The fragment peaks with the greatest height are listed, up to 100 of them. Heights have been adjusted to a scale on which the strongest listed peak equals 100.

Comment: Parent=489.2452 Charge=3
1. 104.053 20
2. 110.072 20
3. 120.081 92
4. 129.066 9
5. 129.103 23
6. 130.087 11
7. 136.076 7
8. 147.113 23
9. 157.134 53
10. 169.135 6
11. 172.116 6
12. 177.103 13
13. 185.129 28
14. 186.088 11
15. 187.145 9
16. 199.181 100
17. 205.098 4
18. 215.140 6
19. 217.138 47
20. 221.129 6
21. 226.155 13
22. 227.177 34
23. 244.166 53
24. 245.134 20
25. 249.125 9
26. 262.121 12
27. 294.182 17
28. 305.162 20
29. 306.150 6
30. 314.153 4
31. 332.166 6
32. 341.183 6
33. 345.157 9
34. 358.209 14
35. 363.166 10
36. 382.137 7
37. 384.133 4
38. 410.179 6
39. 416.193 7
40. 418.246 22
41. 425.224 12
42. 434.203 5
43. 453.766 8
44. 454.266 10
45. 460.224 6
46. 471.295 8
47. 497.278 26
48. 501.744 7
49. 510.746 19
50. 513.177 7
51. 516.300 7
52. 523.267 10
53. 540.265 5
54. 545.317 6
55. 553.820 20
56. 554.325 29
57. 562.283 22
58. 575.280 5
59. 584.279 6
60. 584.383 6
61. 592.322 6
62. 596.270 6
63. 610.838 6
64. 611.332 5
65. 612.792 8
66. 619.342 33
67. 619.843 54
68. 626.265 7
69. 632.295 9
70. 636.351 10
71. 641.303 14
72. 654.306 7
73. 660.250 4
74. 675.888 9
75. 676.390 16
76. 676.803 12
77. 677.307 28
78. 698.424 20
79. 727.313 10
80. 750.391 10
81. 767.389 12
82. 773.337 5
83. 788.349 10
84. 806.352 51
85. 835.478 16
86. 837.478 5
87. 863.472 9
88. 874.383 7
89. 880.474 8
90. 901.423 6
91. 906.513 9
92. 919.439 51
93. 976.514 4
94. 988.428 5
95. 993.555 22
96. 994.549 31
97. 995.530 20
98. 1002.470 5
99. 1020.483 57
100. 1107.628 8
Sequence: IAGGFTLEDHMFK
Posterior probability: 99%
Modified residues: none | Molecular formula: C67H100N16O19S | Error: +4.5 ppm | Matched intensity: 40% | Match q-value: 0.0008 | Peptide ends: one end was not made by the enzyme
Peak identities: [(120.081, "imm. F"), (1020.483, "y8"), (157.134, "a2"), (806.352, "y6"), (919.439, "y7"), (185.129, "b2"), (677.307, "y5"), (147.113, "y1"), (129.103, "y1-H2O"), (562.283, "y4"), (104.053, "imm. M"), (110.072, "imm. H"), (510.746, "y8++"), (294.182, "y2"), (641.303, "y11++"), (425.224, "y3"), (262.121, "internal GGF"), (130.087, "y1-NH3"), (186.088, "internal AGG"), (363.166, "internal GGFT"), (788.349, "y6-H2O"), (632.295, "y11-H2O++"), (612.792, "y10++"), (382.137, "internal EDH"), (513.177, "internal EDHM"), (501.744, "y8-H2O++"), (901.423, "y7-H2O"), (584.279, "y9++"), (460.224, "y7++"), (1002.470, "y8-H2O"), (575.280, "y9-H2O++"), (384.133, "internal DHM")]

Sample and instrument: Sample: Desulfofundulus sp. TPOSR. Recorded for this sample: strain: TPOSR (DSM 110707); genome: GCF_011393055.1; material: cells; treatment: lactate (20 mM) as electron donor; time: mid-exponential phase. The digest was prepared with trypsin. These are HCD spectra acquired on Orbitrap Exploris 480.